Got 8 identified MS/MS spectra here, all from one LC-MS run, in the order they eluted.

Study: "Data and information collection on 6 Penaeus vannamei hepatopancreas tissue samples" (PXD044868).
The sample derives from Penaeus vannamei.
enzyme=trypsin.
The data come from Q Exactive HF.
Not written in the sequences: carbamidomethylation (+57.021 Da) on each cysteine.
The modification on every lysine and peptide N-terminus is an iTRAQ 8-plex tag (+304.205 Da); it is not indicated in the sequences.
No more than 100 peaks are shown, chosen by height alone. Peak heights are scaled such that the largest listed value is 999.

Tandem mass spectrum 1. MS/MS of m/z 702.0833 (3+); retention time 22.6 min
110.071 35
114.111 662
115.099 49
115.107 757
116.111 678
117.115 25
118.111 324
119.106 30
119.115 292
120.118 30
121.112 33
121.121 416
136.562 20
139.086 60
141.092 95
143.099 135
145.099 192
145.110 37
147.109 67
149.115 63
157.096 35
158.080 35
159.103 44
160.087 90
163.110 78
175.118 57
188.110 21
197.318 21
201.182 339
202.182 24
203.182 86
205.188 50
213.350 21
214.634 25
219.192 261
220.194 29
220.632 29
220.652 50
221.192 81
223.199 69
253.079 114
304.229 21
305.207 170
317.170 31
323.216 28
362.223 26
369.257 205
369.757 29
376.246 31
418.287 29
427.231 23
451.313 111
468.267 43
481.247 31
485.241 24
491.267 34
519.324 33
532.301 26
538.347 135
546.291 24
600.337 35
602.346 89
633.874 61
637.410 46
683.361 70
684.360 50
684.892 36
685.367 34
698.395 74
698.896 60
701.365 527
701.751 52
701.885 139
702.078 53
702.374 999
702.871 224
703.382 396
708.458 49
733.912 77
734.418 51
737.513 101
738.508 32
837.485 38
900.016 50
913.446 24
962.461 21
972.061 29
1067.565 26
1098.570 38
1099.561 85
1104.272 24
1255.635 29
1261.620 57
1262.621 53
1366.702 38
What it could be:
  KPTTTEEAVSK as its M+1 isotope	0.99
From protein: Putative caprin-1-like isoform X2 (C7M84_000474, A0A423TWD5)
Taxon: Penaeus vannamei
Measured neutral mass: 2103.228 Da (M+1 peak)
Peaks accounted for: 115.107 (tag reporter), 116.111 (tag reporter), 114.111 (tag reporter), 121.121 (tag reporter), 118.111 (tag reporter), 119.115 (tag reporter), 369.257 (b1 2+), 305.207 (intact tag), 538.347 (y2), 451.313 (y1), 737.513 (b1), 733.912 (b8 2+), 698.395 (b7 2+), 633.874 (b6 2+), 698.896 (b7 2+ isotope), 701.751 (precursor 3+), 734.418 (b8 2+ isotope), 708.458 (y4), 637.410 (y3), 837.485 (y5), 1366.702 (y10), 121.112 (tag reporter), 119.106 (tag reporter), 120.118 (tag reporter), 369.757 (b1 2+ isotope), 1067.565 (y7), 117.115 (tag reporter)

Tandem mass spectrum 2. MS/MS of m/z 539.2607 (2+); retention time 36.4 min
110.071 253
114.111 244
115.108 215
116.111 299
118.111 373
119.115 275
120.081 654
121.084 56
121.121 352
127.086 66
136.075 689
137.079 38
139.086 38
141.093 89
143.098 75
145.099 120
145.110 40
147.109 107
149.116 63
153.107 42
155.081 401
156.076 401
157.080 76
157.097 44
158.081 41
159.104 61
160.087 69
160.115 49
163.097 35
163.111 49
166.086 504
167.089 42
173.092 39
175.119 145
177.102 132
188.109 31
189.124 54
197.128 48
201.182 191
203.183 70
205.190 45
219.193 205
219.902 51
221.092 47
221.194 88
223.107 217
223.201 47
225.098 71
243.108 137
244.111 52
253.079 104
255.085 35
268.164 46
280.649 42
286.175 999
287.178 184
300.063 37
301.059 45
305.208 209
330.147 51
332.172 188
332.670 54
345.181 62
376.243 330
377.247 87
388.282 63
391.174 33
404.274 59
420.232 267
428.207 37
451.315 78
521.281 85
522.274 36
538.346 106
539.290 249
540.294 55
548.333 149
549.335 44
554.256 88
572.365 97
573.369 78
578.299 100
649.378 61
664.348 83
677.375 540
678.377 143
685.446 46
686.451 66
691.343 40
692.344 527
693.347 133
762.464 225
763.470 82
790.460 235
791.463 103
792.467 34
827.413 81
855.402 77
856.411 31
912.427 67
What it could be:
  DTGNYGF	0.95
Mass error: -1.2 ppm
Measured neutral mass: 1076.507 Da
Peaks accounted for: 136.075 (Imm-Y), 692.344 (b4), 166.086 (y1), 118.111 (tag reporter), 121.121 (tag reporter), 116.111 (tag reporter), 119.115 (tag reporter), 420.232 (b1), 114.111 (tag reporter), 223.107 (y2), 115.108 (tag reporter), 305.208 (intact tag), 693.347 (b4 isotope), 578.299 (b3), 521.281 (b2), 664.348 (a4), 827.413 (a5), 855.402 (b5), 912.427 (b6), 167.089 (y1 isotope), 137.079 (Imm-Y isotope), 856.411 (b5 isotope)

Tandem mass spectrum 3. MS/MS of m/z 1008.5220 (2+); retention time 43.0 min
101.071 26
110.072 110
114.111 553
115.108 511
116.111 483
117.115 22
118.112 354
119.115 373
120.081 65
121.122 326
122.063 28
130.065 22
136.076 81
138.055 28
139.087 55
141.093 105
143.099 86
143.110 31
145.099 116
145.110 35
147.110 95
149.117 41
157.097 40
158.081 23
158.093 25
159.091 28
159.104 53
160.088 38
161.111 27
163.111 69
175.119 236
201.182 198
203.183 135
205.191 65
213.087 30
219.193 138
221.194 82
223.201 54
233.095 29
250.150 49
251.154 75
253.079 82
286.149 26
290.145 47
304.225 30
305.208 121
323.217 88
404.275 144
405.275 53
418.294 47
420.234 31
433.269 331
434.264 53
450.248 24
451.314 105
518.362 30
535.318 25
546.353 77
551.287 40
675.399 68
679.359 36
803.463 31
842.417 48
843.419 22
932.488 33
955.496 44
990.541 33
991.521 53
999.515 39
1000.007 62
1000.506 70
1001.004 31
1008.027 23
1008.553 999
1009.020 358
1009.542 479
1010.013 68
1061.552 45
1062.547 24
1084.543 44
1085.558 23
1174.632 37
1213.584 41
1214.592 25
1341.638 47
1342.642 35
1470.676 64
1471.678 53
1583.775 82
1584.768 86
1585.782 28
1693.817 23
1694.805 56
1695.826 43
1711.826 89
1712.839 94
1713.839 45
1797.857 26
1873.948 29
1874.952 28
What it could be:
  QLEQEELYQTFQR	0.99
Mass error: +1.4 ppm
Measured neutral mass: 2015.029 Da
Peaks accounted for: 114.111 (tag reporter), 115.108 (tag reporter), 116.111 (tag reporter), 119.115 (tag reporter), 118.112 (tag reporter), 433.269 (b1), 121.122 (tag reporter), 175.119 (y1), 1584.768 (y12 isotope), 1583.775 (y12), 136.076 (Imm-Y), 546.353 (b2), 1000.506 (precursor-NH3 2+ isotope), 675.399 (b3), 1470.676 (y11), 1000.007 (precursor-NH3 2+), 1471.678 (y11 isotope), 842.417 (y6), 1341.638 (y10), 1061.552 (b6), 955.496 (y7), 1084.543 (y8), 1213.584 (y9), 551.287 (y4), 999.515 (precursor-H2O 2+), 1174.632 (b7), 679.359 (y5), 1342.642 (y10 isotope), 932.488 (b5), 1001.004 (precursor-NH3 2+ 2nd isotope), 803.463 (b4), 518.362 (a2), 1585.782 (y12 2nd isotope), 286.149 (y2-NH3), 101.071 (Imm-Q), 1214.592 (y9 isotope), 158.093 (y1-NH3), 450.248 (y3), 1062.547 (b6 isotope), 843.419 (y6 isotope), 117.115 (tag reporter)

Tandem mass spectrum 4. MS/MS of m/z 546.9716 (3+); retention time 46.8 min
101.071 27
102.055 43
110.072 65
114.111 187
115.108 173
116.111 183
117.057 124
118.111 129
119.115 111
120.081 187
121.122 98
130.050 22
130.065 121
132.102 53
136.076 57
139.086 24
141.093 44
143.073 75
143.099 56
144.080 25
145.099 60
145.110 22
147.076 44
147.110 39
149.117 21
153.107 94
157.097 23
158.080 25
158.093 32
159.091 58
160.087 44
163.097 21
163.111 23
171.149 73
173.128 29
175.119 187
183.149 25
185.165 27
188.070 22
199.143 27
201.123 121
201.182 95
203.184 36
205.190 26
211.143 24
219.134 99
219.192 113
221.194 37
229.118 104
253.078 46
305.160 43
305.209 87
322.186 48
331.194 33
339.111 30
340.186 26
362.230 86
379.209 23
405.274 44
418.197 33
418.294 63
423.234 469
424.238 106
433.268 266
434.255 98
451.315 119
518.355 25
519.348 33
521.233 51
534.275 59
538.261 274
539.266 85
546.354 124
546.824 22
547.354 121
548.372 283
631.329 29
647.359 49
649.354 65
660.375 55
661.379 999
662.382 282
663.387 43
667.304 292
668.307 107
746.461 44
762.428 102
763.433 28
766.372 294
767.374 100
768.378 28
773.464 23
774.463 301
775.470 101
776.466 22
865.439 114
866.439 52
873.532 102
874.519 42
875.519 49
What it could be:
  GALDIVVEN(deam)TFR	0.99
Mass error: -0.1 ppm
Measured neutral mass: 1637.893 Da
Peaks accounted for: 661.379 (b4), 423.234 (y3), 774.463 (b5), 766.372 (y6), 667.304 (y5), 662.382 (b4 isotope), 538.261 (y4), 433.268 (b2), 114.111 (tag reporter), 175.119 (y1), 116.111 (tag reporter), 115.108 (tag reporter), 118.111 (tag reporter), 201.123 (int. LD-CO), 865.439 (y7), 119.115 (tag reporter), 668.307 (y5 isotope), 424.238 (y3 isotope), 229.118 (int. LD), 873.532 (b6), 775.470 (b5 isotope), 767.374 (y6 isotope), 121.122 (tag reporter), 362.230 (b1), 539.266 (y4 isotope), 171.149 (int. VV-CO), 866.439 (y7 isotope), 521.233 (y4-NH3), 322.186 (y2), 405.274 (a2), 305.160 (y2-NH3), 663.387 (b4 2nd isotope), 102.055 (Imm-E), 158.093 (y1-NH3), 768.378 (y6 2nd isotope), 199.143 (int. VV), 518.355 (a3)

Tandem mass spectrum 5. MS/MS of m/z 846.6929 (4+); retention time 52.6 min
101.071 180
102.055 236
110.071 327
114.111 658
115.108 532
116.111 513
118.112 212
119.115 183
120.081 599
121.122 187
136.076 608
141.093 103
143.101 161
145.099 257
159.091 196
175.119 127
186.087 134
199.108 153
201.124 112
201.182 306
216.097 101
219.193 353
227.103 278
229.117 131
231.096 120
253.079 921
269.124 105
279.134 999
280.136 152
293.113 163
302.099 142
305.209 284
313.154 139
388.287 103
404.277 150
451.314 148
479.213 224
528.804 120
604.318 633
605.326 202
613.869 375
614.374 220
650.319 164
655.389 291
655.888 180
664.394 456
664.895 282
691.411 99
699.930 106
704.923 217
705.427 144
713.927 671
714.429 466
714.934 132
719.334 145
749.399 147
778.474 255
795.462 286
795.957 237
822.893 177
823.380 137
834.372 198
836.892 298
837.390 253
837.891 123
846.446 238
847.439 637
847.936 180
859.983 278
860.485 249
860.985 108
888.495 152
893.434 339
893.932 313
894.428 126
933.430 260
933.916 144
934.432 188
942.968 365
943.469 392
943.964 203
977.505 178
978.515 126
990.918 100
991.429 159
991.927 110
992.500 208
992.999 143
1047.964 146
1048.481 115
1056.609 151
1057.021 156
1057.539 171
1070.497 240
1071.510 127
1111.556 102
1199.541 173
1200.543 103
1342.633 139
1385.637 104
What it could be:
  TEDVLDWEQDHLVVESQPTFKPY	0.99
Mass error: +7.2 ppm
From protein: Neuroglian (C7M84_016522, A0A3R7PG69)
Taxon: Penaeus vannamei
Measured neutral mass: 3382.742 Da
Peaks accounted for: 279.134 (y2), 114.111 (tag reporter), 136.076 (Imm-Y), 115.108 (tag reporter), 116.111 (tag reporter), 943.469 (b13 2+ isotope), 942.968 (b13 2+), 893.434 (b12 2+), 110.071 (Imm-H), 893.932 (b12 2+ isotope), 836.892 (b11 2+), 778.474 (int. PTFK), 837.390 (b11 2+ isotope), 102.055 (Imm-E), 118.112 (tag reporter), 992.500 (b14 2+), 943.964 (b13 2+ 2nd isotope), 159.091 (Imm-W), 121.122 (tag reporter), 119.115 (tag reporter), 101.071 (Imm-Q), 977.505 (b6), 1057.021 (b15 2+), 280.136 (y2 isotope), 1056.609 (y6), 749.399 (b4), 992.999 (b14 2+ isotope), 894.428 (b12 2+ 2nd isotope), 978.515 (b6 isotope), 837.891 (b11 2+ 2nd isotope), 528.804 (y6 2+)

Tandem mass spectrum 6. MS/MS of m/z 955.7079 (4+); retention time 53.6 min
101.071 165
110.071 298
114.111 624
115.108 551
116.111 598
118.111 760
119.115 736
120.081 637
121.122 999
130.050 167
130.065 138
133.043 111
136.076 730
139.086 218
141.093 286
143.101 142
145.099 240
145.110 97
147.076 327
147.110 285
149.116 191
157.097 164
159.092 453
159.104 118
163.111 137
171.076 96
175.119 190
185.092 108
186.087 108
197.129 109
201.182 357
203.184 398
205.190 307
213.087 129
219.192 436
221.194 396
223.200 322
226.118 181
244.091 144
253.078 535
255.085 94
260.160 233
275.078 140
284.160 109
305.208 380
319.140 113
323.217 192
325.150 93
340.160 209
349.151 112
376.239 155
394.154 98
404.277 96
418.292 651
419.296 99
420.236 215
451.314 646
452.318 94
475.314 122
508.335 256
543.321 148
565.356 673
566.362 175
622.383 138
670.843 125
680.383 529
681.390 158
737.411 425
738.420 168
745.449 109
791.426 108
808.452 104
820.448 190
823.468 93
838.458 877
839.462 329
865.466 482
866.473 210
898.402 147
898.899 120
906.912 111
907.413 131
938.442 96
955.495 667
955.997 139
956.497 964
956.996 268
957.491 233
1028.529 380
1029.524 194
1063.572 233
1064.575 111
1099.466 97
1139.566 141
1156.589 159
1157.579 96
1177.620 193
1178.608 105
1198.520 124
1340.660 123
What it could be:
  LGFDTPQNYNDNELFCGGFGIQYGQN(deam)GGK	0.99
Mass error: -1.9 ppm
From protein: Chitin-binding type-4 domain-containing protein (C7M84_002278, A0A423TRB7)
Taxon: Penaeus vannamei
Measured neutral mass: 3818.802 Da
Peaks accounted for: 121.122 (tag reporter), 838.458 (b5), 118.111 (tag reporter), 119.115 (tag reporter), 136.076 (Imm-Y), 565.356 (y3), 418.292 (b1), 451.314 (y1), 114.111 (tag reporter), 116.111 (tag reporter), 115.108 (tag reporter), 680.383 (y4), 865.466 (y6), 737.411 (b4), 1028.529 (y7), 839.462 (b5 isotope), 508.335 (y2), 1063.572 (b7), 866.473 (y6 isotope), 340.160 (int. PQN), 1029.524 (y7 isotope), 1177.620 (b8), 820.448 (b5-H2O), 566.362 (y3 isotope), 738.420 (b4 isotope), 101.071 (Imm-Q), 1156.589 (y8), 681.390 (y4 isotope), 1139.566 (y8-NH3), 275.078 (int. CGG), 622.383 (b3), 1340.660 (b9), 475.314 (b2), 319.140 (int. GGFG), 349.151 (int. QYG), 1064.575 (b7 isotope), 133.043 (Imm-C(cam)), 791.426 (y5-NH3), 808.452 (y5), 419.296 (b1 isotope), 452.318 (y1 isotope)

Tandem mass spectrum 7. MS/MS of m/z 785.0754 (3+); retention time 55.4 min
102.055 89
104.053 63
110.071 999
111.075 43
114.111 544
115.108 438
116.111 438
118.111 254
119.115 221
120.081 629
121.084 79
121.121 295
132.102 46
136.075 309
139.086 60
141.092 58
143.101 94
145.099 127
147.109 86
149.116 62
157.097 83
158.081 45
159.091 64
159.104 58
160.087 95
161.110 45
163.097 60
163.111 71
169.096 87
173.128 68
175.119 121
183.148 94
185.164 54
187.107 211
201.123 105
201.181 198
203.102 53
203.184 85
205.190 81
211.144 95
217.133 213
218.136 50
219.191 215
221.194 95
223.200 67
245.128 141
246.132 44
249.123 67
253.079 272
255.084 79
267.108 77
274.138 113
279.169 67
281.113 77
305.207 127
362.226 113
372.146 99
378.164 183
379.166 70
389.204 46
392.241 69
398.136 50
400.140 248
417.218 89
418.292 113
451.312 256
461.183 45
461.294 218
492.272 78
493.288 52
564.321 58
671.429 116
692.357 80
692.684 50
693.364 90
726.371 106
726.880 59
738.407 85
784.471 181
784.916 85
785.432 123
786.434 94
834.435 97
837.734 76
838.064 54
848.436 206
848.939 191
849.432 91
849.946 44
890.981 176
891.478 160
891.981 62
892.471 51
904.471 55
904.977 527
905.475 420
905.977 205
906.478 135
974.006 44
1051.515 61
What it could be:
  STAETGAELMRPFLHEFL	0.99
Mass error: -2.0 ppm
From protein: Ubiquitin-like domain-containing CTD phosphatase 1 (C7M84_013814, A0A423SV00)
Taxon: Penaeus vannamei
Measured neutral mass: 2352.204 Da
Peaks accounted for: 110.071 (Imm-H), 114.111 (tag reporter), 904.977 (b14 2+), 115.108 (tag reporter), 116.111 (tag reporter), 905.475 (b14 2+ isotope), 121.121 (tag reporter), 118.111 (tag reporter), 119.115 (tag reporter), 848.436 (b13 2+), 905.977 (b14 2+ 2nd isotope), 848.939 (b13 2+ isotope), 906.478 (b14 2+ 3rd isotope), 726.371 (b11 2+), 693.364 (b4), 102.055 (Imm-E), 392.241 (b1), 279.169 (y2), 104.053 (Imm-M), 1051.515 (b8), 726.880 (b11 2+ isotope), 564.321 (b3), 904.471 (b7-H2O), 493.288 (b2), 132.102 (y1), 111.075 (Imm-H isotope)

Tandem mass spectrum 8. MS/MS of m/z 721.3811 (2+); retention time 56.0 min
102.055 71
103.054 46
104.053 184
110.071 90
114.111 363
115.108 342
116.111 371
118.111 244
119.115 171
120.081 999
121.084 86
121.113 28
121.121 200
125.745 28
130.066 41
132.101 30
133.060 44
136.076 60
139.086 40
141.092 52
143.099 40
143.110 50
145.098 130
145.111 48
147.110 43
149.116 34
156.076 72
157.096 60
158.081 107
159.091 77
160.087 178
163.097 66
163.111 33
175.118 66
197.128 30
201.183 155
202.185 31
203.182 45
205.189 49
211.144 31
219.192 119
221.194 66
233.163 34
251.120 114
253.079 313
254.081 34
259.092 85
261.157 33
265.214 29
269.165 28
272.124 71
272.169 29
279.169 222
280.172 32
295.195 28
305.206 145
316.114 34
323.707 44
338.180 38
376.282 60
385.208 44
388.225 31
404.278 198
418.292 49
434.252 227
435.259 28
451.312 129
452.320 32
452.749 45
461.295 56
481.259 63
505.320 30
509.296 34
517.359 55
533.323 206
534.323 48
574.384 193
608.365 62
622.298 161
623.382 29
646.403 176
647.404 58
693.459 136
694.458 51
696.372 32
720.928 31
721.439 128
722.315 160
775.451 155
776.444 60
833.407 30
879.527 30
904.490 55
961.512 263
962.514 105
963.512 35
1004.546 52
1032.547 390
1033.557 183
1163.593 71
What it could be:
  EVLEEGAMFL	0.99
Mass error: -0.1 ppm
From protein: P-type ATPase A domain-containing protein (C7M84_012527, A0A3R7Q411)
Taxon: Penaeus vannamei
Measured neutral mass: 1440.748 Da
Peaks accounted for: 1032.547 (b7), 116.111 (tag reporter), 114.111 (tag reporter), 115.108 (tag reporter), 961.512 (b6), 118.111 (tag reporter), 434.252 (b1), 279.169 (y2), 533.323 (b2), 121.121 (tag reporter), 104.053 (Imm-M), 1033.557 (b7 isotope), 646.403 (b3), 119.115 (tag reporter), 775.451 (b4), 962.514 (b6 isotope), 102.055 (Imm-E), 1163.593 (b8), 647.404 (b3 isotope), 904.490 (b5), 534.323 (b2 isotope), 963.512 (b6 2nd isotope), 316.114 (int. EEG), 261.157 (y2-H2O), 280.172 (y2 isotope), 132.101 (y1), 121.113 (tag reporter), 435.259 (b1 isotope)